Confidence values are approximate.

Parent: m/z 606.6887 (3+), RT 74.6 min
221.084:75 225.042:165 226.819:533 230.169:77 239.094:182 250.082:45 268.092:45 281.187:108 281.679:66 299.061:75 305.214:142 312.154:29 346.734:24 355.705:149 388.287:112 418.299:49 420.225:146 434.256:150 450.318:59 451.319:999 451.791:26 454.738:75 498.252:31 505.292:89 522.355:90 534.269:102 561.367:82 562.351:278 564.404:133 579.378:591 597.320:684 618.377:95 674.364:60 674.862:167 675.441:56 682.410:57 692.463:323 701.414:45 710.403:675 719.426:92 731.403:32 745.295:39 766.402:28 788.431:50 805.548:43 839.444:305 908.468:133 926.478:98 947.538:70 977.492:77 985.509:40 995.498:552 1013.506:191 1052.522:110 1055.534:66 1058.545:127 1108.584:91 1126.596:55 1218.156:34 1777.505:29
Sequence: [TMTpro]-EYLESSLLQK[TMTpro]
Probability: 99%
Chemical formula: C70[13C]14H138N14[15N]4O25 | Calculated mass: 1817.0432 Da | Intensity explained: 62% | Backbone bonds with an ion: 9 of 9 | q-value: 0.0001 | Species: Bdellovibrio bacteriovorus | Measured neutral mass: 1817.044 Da
Ion assignments: y1 (451.319), b2 (597.320), b3 (710.403), y2 (579.378), b6-H2O (995.498), y3 (692.463), b4 (839.444), y2-NH3 (562.351), b6 (1013.506), b1 (434.256), cleaved tag (305.214), b5-H2O (908.468), b5 (926.478), b7-H2O (1108.584), y2-H2O (561.367), y2-NH3++ (281.679), a3 (682.410), y3-NH3 (675.441), b7 (1126.596), y4 (805.548), a6 (985.509), y3++ (346.734)

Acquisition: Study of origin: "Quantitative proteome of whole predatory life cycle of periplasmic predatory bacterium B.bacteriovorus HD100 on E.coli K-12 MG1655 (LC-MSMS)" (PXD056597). The biological source of the sample is Bdellovibrio bacteriovorus HD100. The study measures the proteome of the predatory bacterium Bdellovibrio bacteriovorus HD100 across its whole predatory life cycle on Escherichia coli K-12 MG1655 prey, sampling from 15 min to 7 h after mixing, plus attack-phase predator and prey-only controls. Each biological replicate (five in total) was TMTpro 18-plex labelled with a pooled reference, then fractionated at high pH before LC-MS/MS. Conditions of this sample: strain: HD100 and K-12 MG1655; material: cell pellet; genotype: wild type; medium: Ca/HEPES buffer. The enzyme used for digestion was trypsin. The measurements were made on Orbitrap Fusion Lumos.